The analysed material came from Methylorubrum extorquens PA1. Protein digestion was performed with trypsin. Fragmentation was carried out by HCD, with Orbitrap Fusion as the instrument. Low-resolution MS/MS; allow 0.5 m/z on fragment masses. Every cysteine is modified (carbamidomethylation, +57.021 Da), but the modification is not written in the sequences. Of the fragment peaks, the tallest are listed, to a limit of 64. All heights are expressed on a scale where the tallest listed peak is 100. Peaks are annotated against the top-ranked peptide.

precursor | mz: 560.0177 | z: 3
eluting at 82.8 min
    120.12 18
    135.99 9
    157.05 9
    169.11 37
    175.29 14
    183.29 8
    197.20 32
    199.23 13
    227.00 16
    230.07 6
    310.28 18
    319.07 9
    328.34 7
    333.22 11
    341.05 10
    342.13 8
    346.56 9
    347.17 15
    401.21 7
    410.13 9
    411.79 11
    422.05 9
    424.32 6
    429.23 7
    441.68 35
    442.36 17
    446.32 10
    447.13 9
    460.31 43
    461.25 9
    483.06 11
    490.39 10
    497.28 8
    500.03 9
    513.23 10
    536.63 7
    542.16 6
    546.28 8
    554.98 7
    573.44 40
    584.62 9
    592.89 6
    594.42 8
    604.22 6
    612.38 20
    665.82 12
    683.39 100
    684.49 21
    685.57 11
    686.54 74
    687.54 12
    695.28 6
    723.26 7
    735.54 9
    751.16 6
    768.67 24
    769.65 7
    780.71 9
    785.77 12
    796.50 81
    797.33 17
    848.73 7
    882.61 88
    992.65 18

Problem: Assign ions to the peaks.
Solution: 175.29 y1, 347.17 y3, 460.31 y4, 573.44 y5, 686.54 y6, 882.61 y8, 441.68 y8(2+), 513.23 b5, 612.38 b6, 683.39 b7, 796.50 b8, 992.65 b10, 310.28 b3-17, 594.42 b6-18, 461.25 y4 M+1, 684.49 b7 M+1, 687.54 y6 M+1, 797.33 b8 M+1

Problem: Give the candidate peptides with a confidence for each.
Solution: LRGADVALPVLILTAR
Match probability: 99%

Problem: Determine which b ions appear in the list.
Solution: b5, b6, b7, b8 and b10.

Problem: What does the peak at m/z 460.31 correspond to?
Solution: You are looking at y4 at m/z 460.31, which corresponds to the last 4 residues (LTAR), charge 1+.

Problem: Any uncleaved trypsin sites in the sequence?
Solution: 1, after R2.

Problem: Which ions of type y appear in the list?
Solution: y1, y3, y4, y5, y6 and y8.